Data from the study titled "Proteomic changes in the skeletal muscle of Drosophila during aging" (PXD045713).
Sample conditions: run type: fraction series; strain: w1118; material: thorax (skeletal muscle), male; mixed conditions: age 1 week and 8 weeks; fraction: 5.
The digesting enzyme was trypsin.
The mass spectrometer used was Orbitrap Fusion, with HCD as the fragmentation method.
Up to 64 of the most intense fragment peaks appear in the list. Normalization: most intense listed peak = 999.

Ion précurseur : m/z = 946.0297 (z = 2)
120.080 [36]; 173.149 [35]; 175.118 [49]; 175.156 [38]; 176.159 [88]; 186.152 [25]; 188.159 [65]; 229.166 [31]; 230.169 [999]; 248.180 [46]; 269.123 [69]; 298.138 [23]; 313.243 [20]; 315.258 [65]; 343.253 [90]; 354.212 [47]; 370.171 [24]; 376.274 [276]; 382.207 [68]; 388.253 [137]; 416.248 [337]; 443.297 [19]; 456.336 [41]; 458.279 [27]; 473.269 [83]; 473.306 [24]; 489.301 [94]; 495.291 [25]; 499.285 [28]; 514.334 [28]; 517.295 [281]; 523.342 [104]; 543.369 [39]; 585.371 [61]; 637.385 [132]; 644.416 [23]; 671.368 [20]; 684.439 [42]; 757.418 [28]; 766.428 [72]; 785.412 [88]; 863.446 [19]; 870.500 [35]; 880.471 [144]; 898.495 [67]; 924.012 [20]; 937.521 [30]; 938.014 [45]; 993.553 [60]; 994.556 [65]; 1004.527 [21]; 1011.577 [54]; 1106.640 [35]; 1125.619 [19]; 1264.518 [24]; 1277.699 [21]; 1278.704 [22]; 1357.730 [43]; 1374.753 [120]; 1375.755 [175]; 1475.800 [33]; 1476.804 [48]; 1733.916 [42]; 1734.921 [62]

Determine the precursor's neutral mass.
It is 1890.045 Da, since (m/z − 1.00728) × 2 gives that value.

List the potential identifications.
[+229.1629]-WTPGNLINENFK[+229.1629] - high, 99%

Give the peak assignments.
imm F 120.08, intact tag 230.17, int. PGN 269.12, int. TPGN 370.17, y1 376.27, int. PGNL 382.21, a1 388.25, b1 416.25, a2 489.30, int. PGNLI 495.29, b2-18 499.29, b2 517.30, y2 523.34, y3 637.39, b4 671.37, a5 757.42, y4 766.43, b5 785.41, y5-17 863.45, a6 870.50, y5 880.47, b6 898.50, y6 993.55, b7-17 994.56, b7 1011.58, y7 1106.64, b8 1125.62, y9 1277.70, y9 13C 1278.70, y10-17 1357.73, y10 1374.75, y10 13C 1375.76, y11 1475.80, y11 13C 1476.80

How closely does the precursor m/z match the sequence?
Using the theoretical m/z of 946.0275, one obtains an error of +2.3 ppm.

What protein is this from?
Thiamine pyrophosphokinase 1 (Dmel\CG14721, Q8T4A5), residues 82 to 93.